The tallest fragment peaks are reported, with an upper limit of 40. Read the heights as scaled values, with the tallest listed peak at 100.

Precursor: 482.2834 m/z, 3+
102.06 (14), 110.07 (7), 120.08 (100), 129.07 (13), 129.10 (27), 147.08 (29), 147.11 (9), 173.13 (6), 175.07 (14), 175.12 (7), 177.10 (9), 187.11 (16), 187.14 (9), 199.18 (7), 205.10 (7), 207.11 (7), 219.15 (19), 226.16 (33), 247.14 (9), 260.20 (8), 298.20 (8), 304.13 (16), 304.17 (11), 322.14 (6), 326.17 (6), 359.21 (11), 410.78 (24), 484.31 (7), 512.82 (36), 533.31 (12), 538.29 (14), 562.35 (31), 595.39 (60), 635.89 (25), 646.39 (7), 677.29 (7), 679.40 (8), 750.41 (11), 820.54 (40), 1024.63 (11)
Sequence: SSFVGFPKPLLPR, 0.99
Modifications: none
Molecular formula: C70H109N17O16
Share of listed intensity explained: 73%
Bond coverage: 8 of 12
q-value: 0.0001
From protein: Serine/threonine-protein kinase KSP1 (KSP1, P38691)
Residues: 908-920
Taxon: Saccharomyces cerevisiae
Observed mass: 1443.828 Da
Stretches of unproven order: P7-K8, P9-P12
Peak assignments:
102.06 14 ?
110.07 7 ?
120.08 100 immonium F
129.07 13 ?
129.10 27 ?
147.08 29 a2
147.11 9 ?
173.13 6 ?
175.07 14 b2
175.12 7 y1
177.10 9 internal GF-CO
187.11 16 ?
187.14 9 ?
199.18 7 ?
205.10 7 internal GF
207.11 7 ?
219.15 19 internal FV-CO
226.16 33 internal PK
247.14 9 internal FV
260.20 8 ?
298.20 8 y5++
304.13 16 b3-H2O
304.17 11 internal FVG
322.14 6 b3
326.17 6 ?
359.21 11 ?
410.78 24 y7++
484.31 7 y8++
512.82 36 y9++
533.31 12 ?
538.29 14 ?
562.35 31 y10++
595.39 60 y5
635.89 25 y11++
646.39 7 ?
677.29 7 ?
679.40 8 y12++
750.41 11 ?
820.54 40 y7
1024.63 11 y9

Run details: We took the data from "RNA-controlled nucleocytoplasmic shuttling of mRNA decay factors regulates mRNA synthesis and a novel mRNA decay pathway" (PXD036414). This sample is of Saccharomyces cerevisiae origin. The study asks how nucleocytoplasmic shuttling of the yeast mRNA decay factor Xrn1, imported by the karyopherin Kap120 through two nuclear localization sequences, controls mRNA synthesis and decay. Proteomics runs profile the interactome of FLAG-tagged Xrn1 purified from yeast. Conditions of this sample: treatment: anti-FLAG pull-down (bait Xrn1-FLAG); extract: SDS-PAGE in-gel tryptic digest. The enzyme used for digestion was trypsin. Run on Q Exactive, fragmented with HCD.